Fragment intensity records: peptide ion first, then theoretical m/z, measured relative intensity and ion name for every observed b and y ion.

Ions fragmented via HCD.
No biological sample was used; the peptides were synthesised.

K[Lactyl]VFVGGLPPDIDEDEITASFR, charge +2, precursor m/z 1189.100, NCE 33
175.1190	19	y1
300.1918	34	b2
447.2602	31	b3
754.3492	9	y13++
802.8755	30	y14++
823.4308	16	y7
938.4578	10	y8
1067.5004	15	y9
1295.6113	16	y11
1410.6383	14	y12
1507.6910	24	y13
1604.7439	100	y14
1774.8494	12	y16
1831.8708	11	y17

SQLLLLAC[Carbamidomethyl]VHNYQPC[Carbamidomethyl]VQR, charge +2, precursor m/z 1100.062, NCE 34
175.1190	26	y1
216.0979	80	b2
303.1775	7	y2
329.1819	100	b3
402.2459	3	y3
442.2660	43	b4
555.3501	23	b5
562.2766	5	y4
601.2802	7	y9++
659.3293	56	y5
668.4341	7	b6
730.8297	3	y11++
739.4713	4	b7
766.3483	7	y12++
787.3879	16	y6
822.8903	5	y13++
879.4323	5	y14++
935.9744	4	y15++
950.4512	23	y7
992.5164	3	y16++
1064.4941	41	y8
1201.5531	66	y9
1249.6721	5	b11
1300.6215	24	y10
1412.7355	4	b12
1460.6522	42	y11
1531.6893	60	y12
1540.7941	5	b13
1644.7733	34	y13
1757.8574	15	y14
1870.9415	4	y15

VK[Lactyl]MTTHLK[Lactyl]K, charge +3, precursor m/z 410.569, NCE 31
147.1128	62	y1
216.1198	1	b3++
299.1896	24	y4++
300.1918	50	b2
347.2289	37	y2
349.7134	17	y5++
385.6969	9	b6++
400.2372	21	y6++
431.2323	11	b3
460.3130	41	y3
465.7575	85	y7++
532.2800	1	b4
565.8156	100	y8++
597.3719	21	y4
698.4196	23	y5
770.3865	1	b6
799.4672	60	y6
883.4706	1	b7
930.5077	11	y7

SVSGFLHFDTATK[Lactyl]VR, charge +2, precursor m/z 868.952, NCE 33
175.1190	19	y1
187.1077	15	b2
274.1397	4	b3
274.1874	4	y2
331.1612	10	b4
474.3035	4	y3
478.2296	8	b5
573.7988	45	y9++
575.3511	7	y4
591.3137	3	b6
630.3408	10	y10++
646.3882	10	y5
728.3726	13	b7
732.3857	7	y12++
747.4359	39	y6
775.9017	18	y13++
862.4629	52	y7
875.4410	6	b8
990.4680	5	b9
1009.5313	100	y8
1146.5902	84	y9
1259.6743	28	y10
1263.6005	3	b12
1406.7427	3	y11
1463.7642	6	y12
1550.7961	10	y13

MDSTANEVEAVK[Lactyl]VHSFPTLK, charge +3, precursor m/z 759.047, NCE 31
147.1128	76	y1
247.0747	100	b2
260.1969	23	y2
334.1067	28	b3
361.2445	1	y3
458.2973	35	y4
464.7662	3	y8++
506.1915	5	b5
564.8242	19	y9++
605.3657	13	y5
649.8770	32	y11++
674.3085	26	b12++
692.3978	35	y6
714.3983	52	y12++
763.9325	47	y13++
828.4538	18	y14++
829.4567	24	y7
848.3455	3	b8
885.4753	21	y15++
920.9938	10	y16++
928.5251	56	y8
957.9487	6	b17++
971.5176	25	y17++
1015.0337	4	y18++
1072.5471	12	y19++
1128.6411	45	y9
1227.7096	29	y10
1298.7467	22	y11
1427.7893	18	y12
1526.8577	2	y13
1769.9432	6	y15

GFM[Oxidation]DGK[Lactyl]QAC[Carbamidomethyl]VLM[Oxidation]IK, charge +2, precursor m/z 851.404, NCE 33
147.1128	55	y1
205.0972	64	b2
260.1969	56	y2
352.1326	63	b3
407.2323	100	y3
467.1595	25	b4
520.3163	98	y4
524.1810	17	b5
619.3848	34	y5
724.2971	17	b6
852.3557	8	b7
1235.6487	31	y10

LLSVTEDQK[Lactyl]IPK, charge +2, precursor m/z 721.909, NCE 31
147.1128	32	y1
227.1754	58	b2
244.1656	100	y2
314.2074	36	b3
357.2496	23	y3
515.7744	7	y8++
557.3657	7	y4
565.3086	2	y9++
608.8246	1	y10++
665.3666	1	y11++
685.4243	10	y5
758.3931	2	b7
800.4512	17	y6
886.4517	6	b8
929.4938	18	y7
1030.5415	87	y8
1086.5677	2	b9
1129.6100	23	y9
1216.6420	36	y10
1329.7261	2	y11